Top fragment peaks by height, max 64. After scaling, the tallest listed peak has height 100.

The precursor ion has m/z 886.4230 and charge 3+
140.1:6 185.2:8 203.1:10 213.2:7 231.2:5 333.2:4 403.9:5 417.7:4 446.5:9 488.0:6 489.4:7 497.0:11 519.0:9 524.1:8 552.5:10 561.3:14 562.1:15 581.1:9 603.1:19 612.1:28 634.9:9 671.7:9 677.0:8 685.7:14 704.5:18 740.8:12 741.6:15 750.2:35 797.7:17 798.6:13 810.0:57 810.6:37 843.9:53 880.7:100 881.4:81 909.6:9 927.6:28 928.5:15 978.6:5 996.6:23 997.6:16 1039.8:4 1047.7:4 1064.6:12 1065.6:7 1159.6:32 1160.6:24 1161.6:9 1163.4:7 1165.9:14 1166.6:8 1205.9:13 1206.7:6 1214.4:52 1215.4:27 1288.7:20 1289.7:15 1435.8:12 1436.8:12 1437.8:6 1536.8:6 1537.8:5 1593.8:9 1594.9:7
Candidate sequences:
  ETPPRFAQHGTFEYEYSQRWK (prob. 99%)
PTMs: none
Formula: C122H169N33O35
Error: +0.5 ppm
Share of listed intensity explained: 63%
Protein's organism: Homo sapiens
Neutral mass: 2656.247 Da
Residues whose order the peaks leave open: E1-T2, P4-Q8, E15-Y16, S17-Q18, W20-K21
Ions assigned:
| m/z | ion |
|---|---|
| 333.2 | y(2) |
| 489.4 | y(3) |
| 704.5 | y(5) |
| 996.6 | y(7) |
| 1159.6 | y(8) |
| 1288.7 | y(9) |
| 1435.8 | y(10) |
| 1536.8 | y(11) |
| 1593.8 | y(12) |
| 797.7 | y(12)^2 |
| 1165.9 | y(18)^2 |
| 1214.4 | y(19)^2 |
| 810.0 | y(19)^3 |
| 231.2 | b(2) |
| 927.6 | b(8) |
| 1064.6 | b(9) |
| 561.3 | b(10)^2 |
| 612.1 | b(11)^2 |
| 685.7 | b(12)^2 |
| 750.2 | b(13)^2 |
| 1163.4 | b(19)^2 |
| 978.6 | y(7)-H2O |
| 909.6 | b(8)-H2O |
| 1047.7 | b(9)-NH3 |
| 552.5 | b(10)-H2O^2 |
| 603.1 | b(11)-H2O^2 |
| 740.8 | b(13)-H2O^2 |
| 203.1 | a(2) |
| 880.7 | prec-H2O^3 |
| 928.5 | b(8) iso1 |
| 997.6 | y(7) iso1 |
| 1065.6 | b(9) iso1 |
| 1160.6 | y(8) iso1 |
| 1289.7 | y(9) iso1 |
| 1436.8 | y(10) iso1 |
| 1537.8 | y(11) iso1 |
| 1594.9 | y(12) iso1 |

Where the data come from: The sample comes from Homo sapiens. The study asks which proteins associate with the CTP synthetase CTPS1. GFP-tagged CTPS1 or GFP alone was stably expressed in CTPS1-knockout HEK293T cells and pulled down with anti-GFP beads for interactor identification by LC-MS/MS, with four independent samples per bait. Sample details: strain: HEK293T; material: cells; extract: GFP-Trap immunoprecipitate, on-bead tryptic digest. Cleaved with trypsin. Tandem mass spectra were obtained on Orbitrap Fusion by means of HCD fragmentation. The fragment scans are low resolution (about ±0.5 m/z).